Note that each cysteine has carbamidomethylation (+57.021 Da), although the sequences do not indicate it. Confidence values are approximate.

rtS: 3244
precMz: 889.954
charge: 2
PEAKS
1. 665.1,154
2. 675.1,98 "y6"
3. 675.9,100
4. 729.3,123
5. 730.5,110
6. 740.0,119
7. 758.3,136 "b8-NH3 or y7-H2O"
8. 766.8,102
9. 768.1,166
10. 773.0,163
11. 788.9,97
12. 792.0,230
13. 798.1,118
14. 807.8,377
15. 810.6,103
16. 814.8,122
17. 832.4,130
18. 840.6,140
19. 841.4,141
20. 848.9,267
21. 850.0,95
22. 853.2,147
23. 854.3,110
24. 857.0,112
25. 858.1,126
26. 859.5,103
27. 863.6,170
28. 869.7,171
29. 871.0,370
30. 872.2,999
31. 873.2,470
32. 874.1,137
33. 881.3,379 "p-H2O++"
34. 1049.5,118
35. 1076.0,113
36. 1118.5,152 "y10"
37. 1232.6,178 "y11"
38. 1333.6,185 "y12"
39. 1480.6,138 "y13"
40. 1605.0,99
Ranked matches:
1) AAGVFTNNLDTANTLTR [0.85]
PTMs: none
Cleavages seen: 5 of 16
Observed mass: 1777.893 Da
Termini: one end was not made by the enzyme

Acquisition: Digest: trypsin. Method used for fragmentation: CID. Fragment m/z values are accurate only to about 0.5.